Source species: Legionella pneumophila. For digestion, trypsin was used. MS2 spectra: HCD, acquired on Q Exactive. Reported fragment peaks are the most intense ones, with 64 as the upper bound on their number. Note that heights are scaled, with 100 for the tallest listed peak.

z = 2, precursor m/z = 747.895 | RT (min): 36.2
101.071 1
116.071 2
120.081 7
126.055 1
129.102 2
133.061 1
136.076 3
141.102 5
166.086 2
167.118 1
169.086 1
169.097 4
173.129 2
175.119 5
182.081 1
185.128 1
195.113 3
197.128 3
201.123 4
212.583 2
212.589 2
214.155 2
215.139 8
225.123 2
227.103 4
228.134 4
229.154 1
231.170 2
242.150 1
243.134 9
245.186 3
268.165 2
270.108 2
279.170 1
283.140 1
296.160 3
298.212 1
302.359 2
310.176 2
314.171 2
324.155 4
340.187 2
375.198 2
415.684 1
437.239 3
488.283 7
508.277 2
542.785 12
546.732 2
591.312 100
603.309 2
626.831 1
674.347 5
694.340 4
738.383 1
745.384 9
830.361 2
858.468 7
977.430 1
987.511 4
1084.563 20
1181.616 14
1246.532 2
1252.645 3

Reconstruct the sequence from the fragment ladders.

The precursor at m/z 747.895 with charge 2+ has a neutral mass of 1493.775 Da.

y series from the C-terminal end, starting value H2O + H+ (19.018):
y1 175.119: +156.101 = R
y3 375.198: +200.079 = a gap, perhaps A + E
y4 488.283: +113.085 = L/I
y5 603.309: +115.026 = D
y6 674.347: +71.038 = A
y7 745.384: +71.037 = A
y8 858.468: +113.084 = L/I
y9 987.511: +129.043 = E
y10 1084.563: +97.052 = P
y11 1181.616: +97.053 = P
y12 1252.645: +71.029 = A
The whole peptide (MH+) lies 242.14 above the last y ion, matching a gap, perhaps E + L/I, or K + N

The b ions, taken from the N-terminus, build up from a proton (1.007):
b2 243.134: +242.127 = a gap, perhaps E + L/I, or K + N
b3 314.171: +71.037 = A
b5 508.277: +194.106 = tentatively P + P

Together the steps give [gap 242.127]APPELAADL[gap 200.079]R, with each open stretch written as its mass. I and L are not distinguished.

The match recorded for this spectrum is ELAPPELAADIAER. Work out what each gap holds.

242.127 Da is EL, whose residues add up to 242.127.
200.079 Da is AE, whose residues add up to 200.080.
Total: 1493.773 Da calculated, 1493.775 Da from the precursor.

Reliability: 0.99
Labelled peaks: 141.10 -> internal AP-CO; 167.12 -> internal PP-CO; 169.10 -> internal AP; 175.12 -> y1; 185.13 -> internal LA; 195.11 -> internal PP; 215.14 -> a2; 225.12 -> b2-H2O; 227.10 -> internal PE; 243.13 -> b2; 296.16 -> b3-H2O; 314.17 -> b3; 324.16 -> internal PPE; 340.19 -> internal PEL; 375.20 -> y3; 437.24 -> internal PPEL; 488.28 -> y4; 508.28 -> b5; 542.79 -> y10 2+; 591.31 -> y11 2+; 603.31 -> y5; 626.83 -> y12 2+; 674.35 -> y6; 745.38 -> y7; 858.47 -> y8; 987.51 -> y9; 1084.56 -> y10; 1181.62 -> y11; 1252.65 -> y12